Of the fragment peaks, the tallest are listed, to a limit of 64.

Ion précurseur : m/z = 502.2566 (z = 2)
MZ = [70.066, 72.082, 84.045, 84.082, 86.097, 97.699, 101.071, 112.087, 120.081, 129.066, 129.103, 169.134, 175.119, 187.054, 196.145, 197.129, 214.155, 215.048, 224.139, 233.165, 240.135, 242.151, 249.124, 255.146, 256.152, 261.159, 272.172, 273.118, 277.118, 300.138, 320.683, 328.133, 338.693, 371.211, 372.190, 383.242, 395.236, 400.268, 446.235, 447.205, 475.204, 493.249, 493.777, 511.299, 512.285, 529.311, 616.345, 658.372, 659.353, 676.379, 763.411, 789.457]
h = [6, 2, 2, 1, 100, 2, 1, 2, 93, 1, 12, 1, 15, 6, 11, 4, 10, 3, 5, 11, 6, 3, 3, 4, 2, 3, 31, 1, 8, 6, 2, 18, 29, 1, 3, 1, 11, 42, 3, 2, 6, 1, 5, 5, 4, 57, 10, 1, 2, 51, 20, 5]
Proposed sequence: C[Pyro-carbamidomethyl]ALFEKPR 0.75
Precursor neutral mass: 1002.499 Da
Ions assigned: y1 at 175.119 | y2 at 272.172 | y3 at 400.268 | y4 at 529.311 | y5 at 676.379 | y5 2+ at 338.693 | y6 at 789.457 | y6 2+ at 395.236 | b2 at 215.048 | b3 at 328.133 | b4 at 475.204 | y2-NH3 at 255.146 | y3-NH3 at 383.242 | y4-H2O at 511.299 | y4-NH3 at 512.285 | y4-H2O 2+ at 256.152 | y5-H2O at 658.372 | y5-NH3 at 659.353 | a2 at 187.054 | a3 at 300.138 | a4 at 447.205 | parent-H2O 2+ at 493.249 | internal-LF-CO at 233.165 | internal-FE-CO at 249.124 | internal-LF at 261.159 | internal-FE at 277.118 | immonium P at 70.066 | immonium E-H2O at 84.045 | immonium K-NH3 at 84.082 | immonium L/I at 86.097 | immonium R-NH3 at 112.087 | immonium F at 120.081

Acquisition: Species listed for the study: Homo sapiens and Mus musculus. Recorded for this sample: material: cortex; genotype: wild type; treatment: immunoprecipitation with anti-CUL3; time: adult; extract: immunoprecipitate. The protein sample was treated with trypsin for digestion. The instrument in this experiment was Q Exactive; ions were fragmented by HCD.